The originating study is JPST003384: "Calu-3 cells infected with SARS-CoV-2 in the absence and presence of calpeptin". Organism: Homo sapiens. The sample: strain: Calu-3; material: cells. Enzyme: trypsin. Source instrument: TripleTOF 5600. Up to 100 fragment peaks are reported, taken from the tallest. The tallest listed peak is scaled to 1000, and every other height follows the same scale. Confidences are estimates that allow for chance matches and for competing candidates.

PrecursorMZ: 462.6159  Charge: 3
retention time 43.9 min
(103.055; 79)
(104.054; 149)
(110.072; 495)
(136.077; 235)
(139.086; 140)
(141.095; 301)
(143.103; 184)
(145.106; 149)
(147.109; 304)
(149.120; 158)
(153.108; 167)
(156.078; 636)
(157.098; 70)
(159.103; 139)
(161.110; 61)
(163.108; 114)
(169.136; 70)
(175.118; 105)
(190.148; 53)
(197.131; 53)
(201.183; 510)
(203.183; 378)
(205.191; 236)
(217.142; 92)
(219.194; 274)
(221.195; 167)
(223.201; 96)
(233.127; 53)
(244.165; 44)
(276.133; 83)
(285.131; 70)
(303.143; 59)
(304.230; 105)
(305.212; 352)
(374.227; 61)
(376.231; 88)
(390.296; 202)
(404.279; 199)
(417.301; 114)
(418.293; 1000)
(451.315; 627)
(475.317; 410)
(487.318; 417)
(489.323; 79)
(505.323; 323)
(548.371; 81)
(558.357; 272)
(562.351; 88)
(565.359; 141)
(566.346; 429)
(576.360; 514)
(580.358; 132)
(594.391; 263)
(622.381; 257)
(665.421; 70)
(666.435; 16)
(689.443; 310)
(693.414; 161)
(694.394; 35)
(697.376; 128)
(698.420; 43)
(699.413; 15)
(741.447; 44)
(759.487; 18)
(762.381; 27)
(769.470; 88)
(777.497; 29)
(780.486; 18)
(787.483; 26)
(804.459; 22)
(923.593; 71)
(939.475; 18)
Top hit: (itraq8)-ISALMDK(itraq8) (0.99)
Modifications: an iTRAQ 8-plex tag on the N-terminus and an iTRAQ 8-plex tag on K7; Formula: C47[13C]14H108N14[15N]2O17S; Monoisotopic mass: 1384.8209 Da; Mass error: +3.5 ppm; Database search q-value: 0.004; Precursor neutral mass: 1384.826 Da
Peak labels:
M immonium 104.054
cleaved tag 305.212
a1+ 390.296
b1+ 418.293
y1+ 451.315
b2-H2O+ 487.318
b2+ 505.323
a3+ 548.371
y2+ 566.346
b3+ 576.360
b4+ 689.443
precursor++ 693.414
y3+ 697.376